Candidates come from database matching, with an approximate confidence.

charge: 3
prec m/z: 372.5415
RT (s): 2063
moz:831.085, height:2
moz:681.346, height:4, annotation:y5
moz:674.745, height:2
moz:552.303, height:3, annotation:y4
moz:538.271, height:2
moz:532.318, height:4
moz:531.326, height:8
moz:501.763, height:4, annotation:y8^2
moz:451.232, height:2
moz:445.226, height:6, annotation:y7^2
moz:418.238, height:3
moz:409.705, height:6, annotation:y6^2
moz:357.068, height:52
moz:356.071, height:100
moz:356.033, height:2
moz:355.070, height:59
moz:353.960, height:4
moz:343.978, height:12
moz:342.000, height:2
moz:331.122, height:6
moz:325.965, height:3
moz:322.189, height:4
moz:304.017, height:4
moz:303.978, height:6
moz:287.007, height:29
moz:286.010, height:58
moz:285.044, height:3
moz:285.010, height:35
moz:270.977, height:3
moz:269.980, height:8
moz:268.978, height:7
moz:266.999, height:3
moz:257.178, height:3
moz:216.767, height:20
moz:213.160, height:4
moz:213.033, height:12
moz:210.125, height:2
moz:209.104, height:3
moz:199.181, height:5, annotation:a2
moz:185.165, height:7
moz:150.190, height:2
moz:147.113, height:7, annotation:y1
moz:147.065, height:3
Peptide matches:
  LLAHEIYEK [fairly high]
Calculated monoisotopic mass: 1114.6023 Da; Precursor error: +0.4 ppm; Explained intensity: 7%; Backbone bonds with an ion: 6 of 8; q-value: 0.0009; Taxon: Danio rerio; Order not shown by the fragments: I6-E8

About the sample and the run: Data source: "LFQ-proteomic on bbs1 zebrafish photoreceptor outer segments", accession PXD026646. The sample under study is from Danio rerio. Recorded for this sample: material: photoreceptor outer segments (retina); genotype: bbs1 knockout; time: adult, 5 months; extract: sucrose gradient enriched outer segments. For digestion, trypsin was used. Fragment spectra were generated by HCD and measured on Q Exactive HF.